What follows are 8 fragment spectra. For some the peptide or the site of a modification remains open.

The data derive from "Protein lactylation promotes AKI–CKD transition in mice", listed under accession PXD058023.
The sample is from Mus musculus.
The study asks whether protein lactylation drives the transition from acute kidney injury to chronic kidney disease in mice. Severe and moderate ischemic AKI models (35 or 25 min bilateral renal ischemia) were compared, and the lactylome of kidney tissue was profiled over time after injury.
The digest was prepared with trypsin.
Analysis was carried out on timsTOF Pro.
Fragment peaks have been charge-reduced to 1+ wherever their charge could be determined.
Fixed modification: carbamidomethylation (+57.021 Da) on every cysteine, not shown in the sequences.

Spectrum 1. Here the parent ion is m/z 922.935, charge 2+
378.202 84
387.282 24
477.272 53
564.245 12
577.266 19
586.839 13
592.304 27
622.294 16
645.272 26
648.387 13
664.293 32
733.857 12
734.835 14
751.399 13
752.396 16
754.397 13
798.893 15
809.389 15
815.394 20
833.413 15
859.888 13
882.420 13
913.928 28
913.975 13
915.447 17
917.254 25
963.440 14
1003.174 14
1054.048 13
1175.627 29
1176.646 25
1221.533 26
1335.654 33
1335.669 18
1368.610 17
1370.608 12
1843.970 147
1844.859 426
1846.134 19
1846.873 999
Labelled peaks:
- 1844.859: precursor
- 378.202: b2
- 477.272: b3
- 664.293: y5
- 913.928: precursor-18^2
- 1221.533: y10
- 577.266: y4
- 1368.610: y11
- 963.440: y8
- 882.420: b6
Possible sequences:
#1 YK(+86.04)VFEEDALSWEDK - low, 40%

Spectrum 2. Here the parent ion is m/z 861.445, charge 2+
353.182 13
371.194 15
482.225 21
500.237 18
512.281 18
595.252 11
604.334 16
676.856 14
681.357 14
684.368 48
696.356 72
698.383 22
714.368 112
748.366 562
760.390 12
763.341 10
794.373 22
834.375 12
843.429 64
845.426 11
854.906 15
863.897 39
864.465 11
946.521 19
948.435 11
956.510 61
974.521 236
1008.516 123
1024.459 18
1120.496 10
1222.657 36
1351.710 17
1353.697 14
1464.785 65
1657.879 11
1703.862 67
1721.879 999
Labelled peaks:
- 1721.879: precursor
- 748.366: y7
- 974.521: b7
- 1008.516: y9
- 714.368: b5
- 696.356: b5-18
- 1464.785: y12
- 843.429: b6-18
- 956.510: b7-18
- 684.368: y7-64
- 1222.657: y10
- 482.225: b4-18
- 500.237: b4
- 1351.710: y11
- 604.334: internal IEK(+86.04)F
- 371.194: b3
- 353.182: b3-18
Possible sequences:
#1 EQIEK(+86.04)FIPQM(+15.99)TAGK - low, 40%

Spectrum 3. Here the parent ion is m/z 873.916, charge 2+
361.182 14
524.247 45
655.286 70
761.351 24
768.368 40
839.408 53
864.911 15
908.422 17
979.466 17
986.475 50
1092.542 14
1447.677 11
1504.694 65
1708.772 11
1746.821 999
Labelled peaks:
- 1746.821: precursor
- 655.286: y5
- 1504.694: y12
- 839.408: y7
- 986.475: y8
- 524.247: y4
- 768.368: y6
- 761.351: b6
- 908.422: b7
- 979.466: b8
- 864.911: precursor-18^2
- 361.182: y3
- 1092.542: b9
- 1447.677: y11
Possible sequences:
#1 LEGCSK(+86.04)FALMYEGR - fairly high, 85%

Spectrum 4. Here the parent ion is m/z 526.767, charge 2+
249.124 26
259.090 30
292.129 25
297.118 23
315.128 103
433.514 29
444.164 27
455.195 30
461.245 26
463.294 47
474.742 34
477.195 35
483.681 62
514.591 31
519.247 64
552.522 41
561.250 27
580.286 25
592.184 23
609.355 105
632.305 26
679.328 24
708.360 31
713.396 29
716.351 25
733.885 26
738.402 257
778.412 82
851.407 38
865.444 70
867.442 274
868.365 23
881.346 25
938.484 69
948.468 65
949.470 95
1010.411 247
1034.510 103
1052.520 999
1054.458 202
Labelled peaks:
- 1052.520: precursor
- 867.442: y6
- 738.402: y5
- 609.355: y4
- 315.128: b3
- 938.484: y7
- 477.195: internal AEEF
- 444.164: b4
- 297.118: b3-18
Possible sequences:
#1 NAEEFTK(+86.04)K - medium, 75%
#2 NAEEFTKK(+86.04) - very low, 15%

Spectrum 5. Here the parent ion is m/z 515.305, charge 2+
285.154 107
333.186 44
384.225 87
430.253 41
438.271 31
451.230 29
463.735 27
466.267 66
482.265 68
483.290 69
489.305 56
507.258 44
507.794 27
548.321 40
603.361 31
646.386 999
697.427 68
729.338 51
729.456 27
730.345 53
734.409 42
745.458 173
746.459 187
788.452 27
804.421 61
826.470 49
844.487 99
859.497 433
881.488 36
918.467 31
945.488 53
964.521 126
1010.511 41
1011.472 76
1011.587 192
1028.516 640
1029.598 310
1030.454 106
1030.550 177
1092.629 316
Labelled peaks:
- 646.386: y5
- 859.497: y7
- 1029.598: precursor
- 745.458: y6
- 285.154: b3
- 384.225: b4
- 483.290: b5
- 697.427: b6
- 466.267: b5-17
- 333.186: y3
- 430.253: y7^2
Possible sequences:
#1 GLNVVK(+86.04)TGR - fairly high, 90%

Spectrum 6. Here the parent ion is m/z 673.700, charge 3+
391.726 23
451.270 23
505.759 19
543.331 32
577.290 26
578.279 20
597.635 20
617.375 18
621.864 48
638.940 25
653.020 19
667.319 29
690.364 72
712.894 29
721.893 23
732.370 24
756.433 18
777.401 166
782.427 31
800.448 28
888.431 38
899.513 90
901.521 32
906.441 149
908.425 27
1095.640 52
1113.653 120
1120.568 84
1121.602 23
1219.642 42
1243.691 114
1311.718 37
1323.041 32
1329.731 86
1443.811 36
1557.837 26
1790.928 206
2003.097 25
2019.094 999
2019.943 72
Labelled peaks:
- 2019.094: precursor
- 777.401: y7
- 906.441: y8
- 1113.653: b10
- 899.513: b9
- 1329.731: b12
- 1120.568: y9
- 690.364: y6
- 1095.640: b10-18
- 1219.642: y10
- 888.431: y8-18
- 1311.718: b12-18
- 782.427: b8-18
- 712.894: b13-18^2
- 800.448: b8
- 577.290: y5
- 1557.837: b14
- 391.726: b8-18^2
Possible sequences:
#1 KLGELTGTVK(+86.04)ESLDEVSK - low, 40%

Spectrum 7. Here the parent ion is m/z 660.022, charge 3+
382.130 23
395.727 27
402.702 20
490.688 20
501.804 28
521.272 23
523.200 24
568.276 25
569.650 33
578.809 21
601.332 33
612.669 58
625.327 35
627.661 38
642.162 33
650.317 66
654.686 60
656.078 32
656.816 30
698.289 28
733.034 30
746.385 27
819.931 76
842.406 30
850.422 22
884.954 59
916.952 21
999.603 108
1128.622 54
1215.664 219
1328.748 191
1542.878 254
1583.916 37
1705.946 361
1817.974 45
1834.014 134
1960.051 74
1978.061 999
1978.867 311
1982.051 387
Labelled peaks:
- 1978.061: precursor
- 1705.946: y13
- 1542.878: y12
- 1215.664: y10
- 1328.748: y11
- 1834.014: y14
- 650.317: b5
- 1128.622: y9
Possible sequences:
#1 GSQYK(+86.04)ISEPLHIHQVR - low, 40%

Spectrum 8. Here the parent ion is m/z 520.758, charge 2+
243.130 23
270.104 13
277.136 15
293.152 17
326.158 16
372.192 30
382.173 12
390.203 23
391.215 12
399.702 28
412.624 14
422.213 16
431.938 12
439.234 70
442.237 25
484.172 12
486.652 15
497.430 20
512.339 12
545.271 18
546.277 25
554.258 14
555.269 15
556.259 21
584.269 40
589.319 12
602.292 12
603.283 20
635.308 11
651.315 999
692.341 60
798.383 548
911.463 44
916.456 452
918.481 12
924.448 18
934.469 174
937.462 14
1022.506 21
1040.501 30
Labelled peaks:
- 651.315: y4
- 798.383: y5
- 911.463: y6
- 372.192: b3-18
- 399.702: y5^2
- 390.203: b3
- 243.130: b2
- 326.158: y4^2
Possible sequences:
#1 ELFK(+72.02)EM(+15.99)R - low, 50%